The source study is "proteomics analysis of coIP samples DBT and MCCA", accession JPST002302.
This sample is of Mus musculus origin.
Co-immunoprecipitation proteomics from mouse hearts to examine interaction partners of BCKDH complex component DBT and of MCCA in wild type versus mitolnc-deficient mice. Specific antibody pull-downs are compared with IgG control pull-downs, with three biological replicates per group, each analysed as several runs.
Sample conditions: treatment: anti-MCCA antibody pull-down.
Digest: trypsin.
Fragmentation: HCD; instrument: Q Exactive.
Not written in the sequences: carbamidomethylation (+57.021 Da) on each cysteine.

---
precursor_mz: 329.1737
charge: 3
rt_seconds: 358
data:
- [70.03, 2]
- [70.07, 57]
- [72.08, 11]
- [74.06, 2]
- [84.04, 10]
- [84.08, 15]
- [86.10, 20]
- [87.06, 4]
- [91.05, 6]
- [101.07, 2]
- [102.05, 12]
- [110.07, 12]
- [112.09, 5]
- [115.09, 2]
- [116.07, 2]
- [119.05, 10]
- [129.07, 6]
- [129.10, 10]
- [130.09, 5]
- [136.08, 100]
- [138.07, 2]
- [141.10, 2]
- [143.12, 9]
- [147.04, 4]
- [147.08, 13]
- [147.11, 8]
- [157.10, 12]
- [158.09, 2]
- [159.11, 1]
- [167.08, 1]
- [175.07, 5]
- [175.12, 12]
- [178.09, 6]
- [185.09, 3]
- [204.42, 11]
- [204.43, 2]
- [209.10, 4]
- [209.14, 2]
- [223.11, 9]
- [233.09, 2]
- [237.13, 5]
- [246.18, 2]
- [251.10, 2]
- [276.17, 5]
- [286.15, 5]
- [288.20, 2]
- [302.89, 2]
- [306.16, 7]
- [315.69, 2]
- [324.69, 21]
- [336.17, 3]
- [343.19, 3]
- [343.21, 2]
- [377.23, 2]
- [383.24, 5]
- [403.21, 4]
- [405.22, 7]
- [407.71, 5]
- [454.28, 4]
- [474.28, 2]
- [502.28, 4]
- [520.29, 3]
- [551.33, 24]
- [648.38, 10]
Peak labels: 147.11 is y1+ +K | 74.06 is y1++ | 246.18 is y2+ +V | 383.24 is y3+ +H | 454.28 is y4+ +A | 551.33 is y5+ +P | 276.17 is y5++ | 648.38 is y6+ +P | 324.69 is y6++ | 251.10 is b2+ +YS | 129.10 is y1-H2O+ | 130.09 is y1-NH3+ | 233.09 is b2-H2O+ | 223.11 is a2+ | 147.08 is int(SS-CO) | 157.10 is int(SP-CO) | 167.08 is int(SP-H2O) | 175.07 is int(SS) | 185.09 is int(SP) | 209.10 is int(AH) | 209.14 is int(HV-CO) | 237.13 is int(HV) | 306.16 is int(PAH) | 403.21 is int(PPAH) | 405.22 is int(PAHV) | 502.28 is int(PPAHV) | 70.07 is Imm-P | 72.08 is Imm-V | 84.08 is Imm-K-NH3 | 110.07 is Imm-H | 136.08 is Imm-Y
Peptide call: YSSPPAHVK (prob. 0.99)
Calculated mass: 984.5029 Da | Bond coverage: 7 of 8 | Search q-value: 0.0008 | Protein: Titin (Ttn, A2ASS6) | Residues: 33931-33939 | Taxon: Mus musculus | Observed mass: 984.499 Da